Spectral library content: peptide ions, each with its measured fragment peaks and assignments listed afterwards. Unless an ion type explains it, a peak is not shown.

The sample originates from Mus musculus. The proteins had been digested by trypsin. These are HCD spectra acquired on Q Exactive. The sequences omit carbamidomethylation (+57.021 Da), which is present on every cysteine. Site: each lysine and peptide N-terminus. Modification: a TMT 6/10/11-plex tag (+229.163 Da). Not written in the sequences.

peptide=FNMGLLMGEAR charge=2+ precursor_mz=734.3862
230.17 : 1000 <tag ion> | 175.12 : 374 <y1> | 246.16 : 340 <y2> |
792.43 : 291 <b5> | 120.08 : 184 <F immonium> | 679.34 : 183 <b4> |
905.51 : 176 <b6> | 377.24 : 150 <b1> | 158.09 : 128 <y1-NH3> |
491.28 : 124 <b2> | 1091.53 : 116 <y10> | 349.24 : 97 <a1> |
764.43 : 94 <a5> | 229.13 : 77 <y2-NH3> | 977.49 : 70 <y9> |
104.05 : 69 <M immonium> | 112.09 : 66 <R-NH3 immonium>
P(correct): 0.99

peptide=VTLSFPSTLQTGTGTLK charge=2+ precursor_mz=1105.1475
230.17 : 1000 <tag ion> | 630.40 : 559 <b4> | 430.29 : 533 <b2> |
329.24 : 452 <b1> | 301.24 : 385 <a1> | 376.28 : 384 <y1> |
543.37 : 376 <b3> | 612.39 : 239 <b4-H2O> | 805.50 : 215 <y6> |
777.47 : 179 <b5> | 906.55 : 164 <y7> | 1432.82 : 164 <y12> |
759.46 : 156 <b5-H2O> | 489.36 : 138 <y2> | 749.48 : 134 <a5> |
647.43 : 119 <y4> | 602.41 : 99 <a4> | 412.28 : 97 <b2-H2O> |
268.13 : 87 <internal-PST-H2O> | 1034.60 : 68 <y8> | 748.48 : 50 <y5> |
515.38 : 49 <a3> | 590.41 : 49 <y3> | 1017.58 : 45 <y8-NH3> |
286.14 : 36 <internal-PST> | 525.36 : 32 <b3-H2O> | 120.08 : 30 <F immonium> |
790.45 : 28 <y13(2+)>
P(correct): 0.99